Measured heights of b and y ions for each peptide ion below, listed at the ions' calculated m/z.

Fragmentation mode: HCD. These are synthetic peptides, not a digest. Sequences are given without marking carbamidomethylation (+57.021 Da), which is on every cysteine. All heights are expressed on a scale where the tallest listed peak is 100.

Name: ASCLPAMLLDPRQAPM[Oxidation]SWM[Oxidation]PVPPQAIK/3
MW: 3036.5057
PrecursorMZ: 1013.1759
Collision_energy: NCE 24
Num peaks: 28
159.0764 1 b_2
319.1071 31 b_3
432.1911 20 b_4
498.7810 2 y_9^2+
529.2439 2 b_5
556.3453 1 y_5
600.2810 3 b_6
653.3981 20 y_6
731.3215 5 b_7
757.3807 7 y_13^2+
844.4056 7 b_8
849.5193 12 y_8
884.9308 1 b_16^2+
957.4896 6 b_9
983.5055 65 y_17^2+
996.5547 4 y_9
1021.4865 1 b_18^2+
1041.0189 10 y_18^2+
1072.5166 4 b_10
1095.0042 4 b_19^2+
1097.5610 14 y_19^2+
1154.1030 15 y_20^2+
1193.0647 3 b_21^2+
1219.6233 9 y_21^2+
1255.1418 7 y_22^2+
1303.6682 100 y_23^2+
1360.2102 5 y_24^2+
1524.7661 2 b_14

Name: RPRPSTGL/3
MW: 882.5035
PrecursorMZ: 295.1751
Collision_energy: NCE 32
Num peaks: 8
132.1019 100 y_1
189.1234 16 y_2
205.6348 76 b_3^2+
254.1611 76 b_2
297.6772 26 b_5^2+
348.2010 36 b_6^2+
376.7117 52 b_7^2+
410.2623 18 b_3

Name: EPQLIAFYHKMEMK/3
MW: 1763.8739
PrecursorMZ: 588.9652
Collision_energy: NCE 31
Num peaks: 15
147.1128 19 y_1
278.1533 24 y_2
402.1988 7 y_6^2+
483.7304 21 y_7^2+
538.2364 6 y_4
557.2646 24 y_8^2+
592.7832 100 y_9^2+
649.3252 71 y_10^2+
666.3314 14 y_5
705.8672 28 y_11^2+
769.8965 5 y_12^2+
803.3903 20 y_6
966.4536 17 y_7
1113.5220 13 y_8
1184.5591 12 y_9

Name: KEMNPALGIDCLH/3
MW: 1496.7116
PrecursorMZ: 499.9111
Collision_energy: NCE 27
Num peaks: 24
156.0768 18 y_1
252.1178 2 b_4^2+
258.1448 1 b_2
269.1608 6 y_2
272.6129 1 y_4^2+
300.6441 22 b_5^2+
329.1549 4 y_5^2+
336.1627 21 b_6^2+
357.6656 2 y_6^2+
392.7047 3 b_7^2+
414.2076 8 y_7^2+
421.2155 3 b_8^2+
429.1915 8 y_3
498.2526 2 y_9^2+
503.2282 100 b_4
544.2184 37 y_4
600.2810 1 b_5
657.3025 12 y_5
671.3181 51 b_6
714.3239 65 y_6
784.4022 6 b_7
827.4080 37 y_7
841.4236 11 b_8
898.4451 1 y_8

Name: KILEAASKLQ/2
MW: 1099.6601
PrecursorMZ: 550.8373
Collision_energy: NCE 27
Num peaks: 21
147.0764 55 y_1
242.1863 33 b_2
260.1605 29 y_2
355.2704 20 b_3
357.2133 1 b_7^2+
388.2554 13 y_3
421.2607 2 b_8^2+
430.2478 4 y_8^2+
475.2875 24 y_4
477.8028 21 b_9^2+
484.3130 15 b_4
546.3246 35 y_5
555.3501 13 b_5
617.3617 50 y_6
626.3872 13 b_6
713.4192 29 b_7
746.4043 43 y_7
841.5142 23 b_8
859.4883 100 y_8
954.5983 30 b_9
972.5724 27 y_9

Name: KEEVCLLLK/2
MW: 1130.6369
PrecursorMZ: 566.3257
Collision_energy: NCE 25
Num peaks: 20
147.1128 42 y_1
258.1448 9 b_2
260.1969 33 y_2
323.6469 1 b_5^2+
373.2809 9 y_3
380.1889 5 b_6^2+
387.1874 7 b_3
436.7310 7 b_7^2+
486.2558 7 b_4
486.3650 5 y_4
493.2730 2 b_8^2+
502.2783 1 y_8^2+
646.2865 5 b_5
646.3956 19 y_5
745.4641 18 y_6
759.3705 17 b_6
872.4546 39 b_7
874.5067 62 y_7
985.5387 37 b_8
1003.5493 100 y_8

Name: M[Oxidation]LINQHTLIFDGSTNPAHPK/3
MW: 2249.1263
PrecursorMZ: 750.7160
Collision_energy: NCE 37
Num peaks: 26
147.1128 27 y_1
244.1656 100 y_2
261.1267 71 b_2
275.1608 7 y_5^2+
374.2108 62 b_3
377.1892 17 b_6^2+
381.2245 48 y_3
427.7131 50 b_7^2+
452.2616 19 y_4
484.2551 15 b_8^2+
488.2537 7 b_4
549.3143 100 y_5
616.3123 16 b_5
663.3573 26 y_6
700.3556 4 b_12^2+
753.3712 13 b_6
764.4050 19 y_7
851.4370 8 y_8
854.4189 25 b_7
908.4584 49 y_9
967.5030 37 b_8
1023.4854 46 y_10
1080.5870 17 b_9
1170.5538 47 y_11
1283.6378 9 y_12
1396.7219 6 y_13

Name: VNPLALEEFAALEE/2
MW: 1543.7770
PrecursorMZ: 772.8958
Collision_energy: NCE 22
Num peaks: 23
148.0604 27 y_1
214.1186 30 b_2
277.1030 79 y_2
311.1714 10 b_3
390.1871 38 y_3
424.2554 26 b_4
461.2242 26 y_4
495.2926 58 b_5
532.2613 25 y_5
608.3766 100 b_6
679.3297 20 y_6
737.4192 29 b_7
808.3723 19 y_7
866.4618 21 b_8
937.4149 57 y_8
1013.5302 22 b_9
1050.4990 22 y_9
1084.5674 40 b_10
1121.5361 9 y_10
1155.6045 76 b_11
1268.6885 23 b_12
1331.6730 6 y_12
1397.7311 5 b_13

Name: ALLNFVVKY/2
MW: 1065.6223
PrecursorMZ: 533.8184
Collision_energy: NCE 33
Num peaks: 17
182.0812 20 y_1
185.1284 85 b_2
298.2125 12 b_3
310.1761 100 y_2
328.1943 1 y_5^2+
409.2445 45 y_3
412.2554 6 b_4
441.7578 3 y_7^2+
498.2999 1 y_8^2+
508.3130 22 y_4
559.3239 8 b_5
655.3813 32 y_5
658.3923 5 b_6
757.4607 2 b_7
769.4243 60 y_6
882.5084 76 y_7
995.5924 5 y_8

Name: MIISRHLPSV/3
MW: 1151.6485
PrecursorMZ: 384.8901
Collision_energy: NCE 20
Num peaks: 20
118.0863 15 y_1
205.1183 8 y_2
245.1318 14 b_2
302.1711 39 y_3
358.2159 1 b_3
369.7076 9 b_6^2+
398.2272 4 y_7^2+
415.2551 3 y_4
426.2496 21 b_7^2+
454.7693 100 y_8^2+
474.7760 6 b_8^2+
511.3113 92 y_9^2+
518.2921 49 b_9^2+
552.3140 1 y_5
601.3490 1 b_5
708.4152 1 y_6
738.4080 9 b_6
795.4471 5 y_7
851.4920 5 b_7
908.5312 1 y_8

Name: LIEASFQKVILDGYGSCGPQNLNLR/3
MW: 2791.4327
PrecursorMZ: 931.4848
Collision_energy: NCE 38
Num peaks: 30
175.1190 55 y_1
227.1754 65 b_2
288.2030 25 y_2
356.2180 29 b_3
402.2459 45 y_3
427.2551 10 b_4
427.7458 18 y_7^2+
514.2871 8 b_5
515.3300 34 y_4
536.2719 3 y_9^2+
629.3729 53 y_5
661.3555 15 b_6
679.3900 3 b_12^2+
757.4315 21 y_6
789.4141 9 b_7
789.4323 9 b_14^2+
854.4843 66 y_7
911.5057 100 y_8
917.5091 7 b_8
1002.5202 3 y_18^2+
1016.5775 30 b_9
1071.5364 39 y_9
1129.6616 9 b_10
1158.5684 25 y_10
1215.5898 58 y_11
1378.6532 5 y_12
1435.6747 34 y_13
1550.7017 11 y_14
1663.7856 8 y_15
1875.9381 3 y_17

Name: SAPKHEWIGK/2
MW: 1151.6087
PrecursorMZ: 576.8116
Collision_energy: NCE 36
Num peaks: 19
147.1128 41 y_1
159.0764 24 b_2
204.1343 100 y_2
317.2183 26 y_3
325.6665 4 b_6^2+
385.2032 17 y_6^2+
418.7061 10 b_7^2+
449.2507 14 y_7^2+
497.7771 91 y_8^2+
503.2976 39 y_4
533.2957 10 y_9^2+
632.3402 33 y_5
650.3256 35 b_6
769.3992 81 y_6
836.4050 17 b_7
897.4941 27 y_7
949.4890 4 b_8
994.5469 28 y_8
1006.5105 3 b_9

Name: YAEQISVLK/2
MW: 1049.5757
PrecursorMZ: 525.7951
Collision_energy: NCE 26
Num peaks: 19
147.1128 14 y_1
235.1077 87 b_2
260.1969 15 y_2
280.1943 1 y_5^2+
344.2236 1 y_6^2+
359.2653 7 y_3
364.1503 14 b_3
408.7449 6 y_7^2+
444.2635 4 y_8^2+
446.2973 34 y_4
492.2089 8 b_4
559.3813 26 y_5
605.2930 4 b_5
687.4399 31 y_6
692.3250 1 b_6
791.3934 1 b_7
816.4825 100 y_7
887.5197 47 y_8
904.4775 1 b_8

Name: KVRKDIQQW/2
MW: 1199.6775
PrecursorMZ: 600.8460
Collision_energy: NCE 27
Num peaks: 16
205.0972 6 y_1
333.1557 15 y_2
384.2718 4 b_3
434.7718 13 b_7^2+
461.2143 3 y_3
498.8011 100 b_8^2+
512.3667 3 b_4
536.7985 3 y_8^2+
574.2984 2 y_4
627.3937 15 b_5
740.4777 11 b_6
817.4203 2 y_6
868.5363 41 b_7
973.5214 3 y_7
996.5949 8 b_8
1072.5898 2 y_8